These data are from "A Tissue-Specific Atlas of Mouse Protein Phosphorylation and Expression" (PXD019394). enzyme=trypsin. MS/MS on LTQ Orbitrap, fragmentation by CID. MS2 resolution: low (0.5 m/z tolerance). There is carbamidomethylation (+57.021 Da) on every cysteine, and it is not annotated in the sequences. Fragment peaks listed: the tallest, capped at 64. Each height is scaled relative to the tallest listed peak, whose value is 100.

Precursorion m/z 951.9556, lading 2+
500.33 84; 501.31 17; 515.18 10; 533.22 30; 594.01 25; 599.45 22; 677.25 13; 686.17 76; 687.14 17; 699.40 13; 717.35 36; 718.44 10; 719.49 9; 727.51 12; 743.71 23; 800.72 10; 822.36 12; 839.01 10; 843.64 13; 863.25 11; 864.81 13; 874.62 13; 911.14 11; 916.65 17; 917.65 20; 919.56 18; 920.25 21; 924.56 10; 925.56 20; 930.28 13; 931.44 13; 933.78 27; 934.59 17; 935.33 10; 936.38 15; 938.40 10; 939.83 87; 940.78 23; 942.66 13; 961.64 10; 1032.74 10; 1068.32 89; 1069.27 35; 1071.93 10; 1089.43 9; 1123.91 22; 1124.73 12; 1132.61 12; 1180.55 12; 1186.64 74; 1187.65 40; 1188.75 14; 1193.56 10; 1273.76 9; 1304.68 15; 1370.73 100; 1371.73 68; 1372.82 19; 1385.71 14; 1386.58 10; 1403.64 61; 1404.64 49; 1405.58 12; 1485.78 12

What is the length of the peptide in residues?
Number of residues: 18.

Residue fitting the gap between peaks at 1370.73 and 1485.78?
The separation is 115.05, consistent with aspartate (D) at residue mass 115.03.

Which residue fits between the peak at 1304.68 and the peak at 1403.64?
The spacing of 98.96 matches valine (V), whose residue mass is 99.07.

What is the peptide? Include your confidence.
SSGWDPSPGASFQVPEVR (confidence 0.99)

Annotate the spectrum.
500.33 is y_4, 501.31 is y_4 iso1, 515.18 is b_5-H2O, 533.22 is b_5, 594.01 is y_11++, 599.45 is y_5, 686.17 is y_13++, 717.35 is b_7, 718.44 is b_7 iso1, 727.51 is y_6, 874.62 is y_7, 961.64 is y_8, 1186.64 is y_11, 1187.65 is y_11 iso1, 1273.76 is y_12, 1304.68 is b_13, 1370.73 is y_13, 1371.73 is y_13 iso1, 1385.71 is b_14-H2O, 1403.64 is b_14, 1404.64 is b_14 iso1, 1485.78 is y_14